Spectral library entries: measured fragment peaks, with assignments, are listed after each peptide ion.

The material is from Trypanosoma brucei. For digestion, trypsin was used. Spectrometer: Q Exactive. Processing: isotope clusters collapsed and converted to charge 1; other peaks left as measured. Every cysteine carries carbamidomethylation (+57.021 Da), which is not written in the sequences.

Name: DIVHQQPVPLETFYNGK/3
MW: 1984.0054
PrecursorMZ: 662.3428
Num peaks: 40
101.072 11 imm(Q)
102.056 8 imm(E)
110.072 10 imm(H)
120.081 22 imm(F)
129.103 21 y1-H2O
130.087 5 y1-NH3
136.076 19 imm(Y)
147.113 10 y1
159.092 11
169.134 20 PV-CO internal
175.119 10
183.150 23 PL-CO internal
185.165 7
186.124 10 y2-H2O
197.129 7 PV internal
199.180 6
201.124 21 a2
211.145 14 PL internal
214.119 5
218.150 10
229.119 8 b2
333.178 7
394.183 5 HQQ internal
465.248 6 b4
481.241 7 y4
593.300 8 b5
610.330 8
621.316 6
704.353 6
721.362 100 b6
729.362 9 y6
858.398 11 y7
884.442 16
917.477 9 b8
971.474 9 y8
995.470 5
1050.518 6 y9-H2O
1068.535 70 y9
1094.588 13
1631.787 10
Reliability: 99%